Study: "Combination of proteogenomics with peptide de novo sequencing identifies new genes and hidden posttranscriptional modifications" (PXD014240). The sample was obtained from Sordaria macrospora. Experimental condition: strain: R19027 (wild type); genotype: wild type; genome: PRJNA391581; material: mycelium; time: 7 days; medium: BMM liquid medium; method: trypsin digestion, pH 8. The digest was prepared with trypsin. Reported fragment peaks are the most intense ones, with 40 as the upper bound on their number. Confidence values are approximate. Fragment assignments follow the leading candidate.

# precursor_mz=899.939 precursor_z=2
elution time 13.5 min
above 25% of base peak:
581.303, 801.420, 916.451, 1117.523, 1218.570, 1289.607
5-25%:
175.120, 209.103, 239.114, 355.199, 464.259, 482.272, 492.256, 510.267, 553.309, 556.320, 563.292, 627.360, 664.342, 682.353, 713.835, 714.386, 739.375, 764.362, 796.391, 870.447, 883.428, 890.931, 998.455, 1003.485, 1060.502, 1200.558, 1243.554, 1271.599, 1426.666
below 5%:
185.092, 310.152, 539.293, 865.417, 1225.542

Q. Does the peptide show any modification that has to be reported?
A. Modified: yes (deamidation on N11).

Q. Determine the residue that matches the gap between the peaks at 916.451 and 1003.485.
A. The residue matching the gap of 87.034 is serine (S), residue mass 87.032.

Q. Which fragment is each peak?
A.
1218.570: y14
1289.607: y15
801.420: y9
1117.523: y13
581.303: b6
916.451: y10
1426.666: y16
998.455: b11
556.320: y6
1060.502: y12
482.272: a5
510.267: b5
682.353: b7
890.931: precursor-H2O²⁺
713.835: y16²⁺
553.309: a6
492.256: b5-H2O
1003.485: y11
1243.554: b14
563.292: b6-H2O
1271.599: y15-H2O
209.103: internal HA
175.120: y1
714.386: y8
355.199: b4-H2O
796.391: b9
1200.558: y14-H2O
239.114: internal TH
764.362: y17²⁺
664.342: b7-H2O
883.428: b10
739.375: b8
627.360: y7
539.293: y6-NH3
1225.542: b14-H2O
310.152: internal THA
865.417: b10-H2O

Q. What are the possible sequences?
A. GLTTHATGGSN[Deamidated]SSAPAGGVR
Estimated confidence: very strong
Other contenders: none found

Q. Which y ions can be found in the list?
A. y1, y6, y7, y8, y9, y10, y11, y12, y13, y14, y15, y16 and y17.

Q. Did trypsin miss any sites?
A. Missed cleavages: none.

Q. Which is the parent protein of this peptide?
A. EDE1 protein (SMACR_08160, A0A8S8ZCT8), residues 491 to 510.

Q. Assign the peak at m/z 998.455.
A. The ion b11 gives the peak at m/z 998.455; it corresponds to the first 11 residues (GLTTHATGGSN), charge 1+.